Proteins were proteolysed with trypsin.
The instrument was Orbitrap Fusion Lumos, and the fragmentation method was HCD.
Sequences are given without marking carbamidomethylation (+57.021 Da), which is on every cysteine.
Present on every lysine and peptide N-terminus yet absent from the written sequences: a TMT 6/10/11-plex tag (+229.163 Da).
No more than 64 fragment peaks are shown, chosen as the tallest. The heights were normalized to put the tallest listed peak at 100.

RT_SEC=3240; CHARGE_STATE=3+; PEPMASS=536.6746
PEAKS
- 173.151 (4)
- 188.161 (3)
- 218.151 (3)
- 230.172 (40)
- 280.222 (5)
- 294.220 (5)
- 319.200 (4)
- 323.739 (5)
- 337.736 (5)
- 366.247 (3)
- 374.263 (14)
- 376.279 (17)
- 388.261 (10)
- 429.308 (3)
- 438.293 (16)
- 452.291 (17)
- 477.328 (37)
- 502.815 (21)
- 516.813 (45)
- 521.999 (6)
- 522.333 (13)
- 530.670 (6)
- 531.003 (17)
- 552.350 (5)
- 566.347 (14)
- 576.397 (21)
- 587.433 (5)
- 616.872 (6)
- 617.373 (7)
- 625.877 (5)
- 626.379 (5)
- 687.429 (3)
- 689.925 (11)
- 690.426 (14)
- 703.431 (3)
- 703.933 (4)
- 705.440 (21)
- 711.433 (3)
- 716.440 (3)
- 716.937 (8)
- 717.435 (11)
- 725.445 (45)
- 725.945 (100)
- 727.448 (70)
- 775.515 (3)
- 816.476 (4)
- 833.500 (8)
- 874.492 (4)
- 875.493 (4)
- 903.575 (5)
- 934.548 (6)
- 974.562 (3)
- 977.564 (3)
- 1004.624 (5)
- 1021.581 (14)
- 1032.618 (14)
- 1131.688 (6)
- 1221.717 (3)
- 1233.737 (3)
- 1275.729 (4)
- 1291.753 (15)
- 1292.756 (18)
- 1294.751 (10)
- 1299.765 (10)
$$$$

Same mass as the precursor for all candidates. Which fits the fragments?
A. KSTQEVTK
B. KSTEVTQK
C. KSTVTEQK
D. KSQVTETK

Answer: A

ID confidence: secure
Peak identities: 376.279 = y1 | 477.328 = y2 | 576.397 = y3 | 705.440 = y4 | 833.500 = y5 | 934.548 = y6 | 1021.581 = y7 | 587.433 = b1 | 294.220 = b1++ | 337.736 = b2++ | 775.515 = b3 | 388.261 = b3++ | 903.575 = b4 | 452.291 = b4++ | 1032.618 = b5 | 516.813 = b5++ | 1131.688 = b6 | 566.347 = b6++ | 616.872 = b7++ | 687.429 = y4-H2O | 816.476 = y5-NH3 | 1004.624 = a5 | 530.670 = precursor-H2O+++ | 531.003 = precursor-NH3+++ | 230.172 = cleaved tag | 617.373 = b7++ isotope